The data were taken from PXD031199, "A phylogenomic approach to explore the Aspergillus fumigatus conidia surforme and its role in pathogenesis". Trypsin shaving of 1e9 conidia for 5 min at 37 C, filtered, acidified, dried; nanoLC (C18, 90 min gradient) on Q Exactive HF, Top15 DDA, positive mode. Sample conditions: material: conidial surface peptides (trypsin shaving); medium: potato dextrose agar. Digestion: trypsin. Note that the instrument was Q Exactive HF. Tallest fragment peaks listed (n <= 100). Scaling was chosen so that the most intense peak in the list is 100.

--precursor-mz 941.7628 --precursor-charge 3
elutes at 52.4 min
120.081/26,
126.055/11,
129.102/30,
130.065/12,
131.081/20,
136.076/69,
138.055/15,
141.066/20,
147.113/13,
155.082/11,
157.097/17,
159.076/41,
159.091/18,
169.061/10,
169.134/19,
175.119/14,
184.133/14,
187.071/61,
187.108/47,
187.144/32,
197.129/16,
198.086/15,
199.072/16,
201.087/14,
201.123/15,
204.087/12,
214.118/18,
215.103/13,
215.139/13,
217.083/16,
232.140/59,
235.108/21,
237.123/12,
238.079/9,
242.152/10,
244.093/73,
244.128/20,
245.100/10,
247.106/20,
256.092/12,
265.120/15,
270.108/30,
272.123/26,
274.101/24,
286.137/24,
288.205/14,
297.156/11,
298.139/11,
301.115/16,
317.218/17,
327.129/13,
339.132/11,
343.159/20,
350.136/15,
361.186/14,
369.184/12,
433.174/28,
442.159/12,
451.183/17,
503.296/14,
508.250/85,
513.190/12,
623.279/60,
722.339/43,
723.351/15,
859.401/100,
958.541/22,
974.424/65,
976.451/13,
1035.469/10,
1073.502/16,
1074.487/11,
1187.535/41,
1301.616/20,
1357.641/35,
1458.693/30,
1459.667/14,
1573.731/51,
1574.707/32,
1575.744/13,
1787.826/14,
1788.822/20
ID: ASEGGEGVDAYTIDTGINVDHVDFEGR
Confidence in the match: 0.99
Could also be: none in contention
Mods: none; Elemental formula: C119H179N33O47; Error: +1.2 ppm; Cleavages seen: 15 of 26; Residues the ladder does not order: A1-S2, E3-Y11, T12-I13, G16-I17
Interpreted peaks:
859.401: y(7)
508.250: y(4)
244.093: EGG internal
136.076: Imm-Y
974.424: y(8)
187.071: EG internal
623.279: y(5)
232.140: y(2)
1573.731: y(14)
187.108: VD-28 internal
722.339: y(6)
1187.535: y(10)
159.076: b(2)
1357.641: y(12)
187.144: TI-28 internal
1458.693: y(13)
129.102: GV-28 internal
270.108: b(3)-18
120.081: Imm-F
272.123: GVD internal
274.101: SEG internal
286.137: EGV internal
235.108: AY internal
247.106: YT-18 internal
1788.822: y(16) isotope
131.081: a(2)
343.159: GEGV internal
141.066: b(2)-18
214.118: NV internal
451.183: DAYT internal
157.097: GV internal
197.129: TI-18 internal
217.083: SE internal
1073.502: y(9)
199.072: SE-18 internal
301.115: GGEG internal
350.136: DAY internal
265.120: YT internal
1787.826: y(16)
361.186: y(3)
175.119: y(1)
215.139: TI internal
215.103: VD internal
327.129: b(4)-18
237.123: YT-28 internal
256.092: SEG-18 internal
513.190: b(6)-18
169.061: EG-18 internal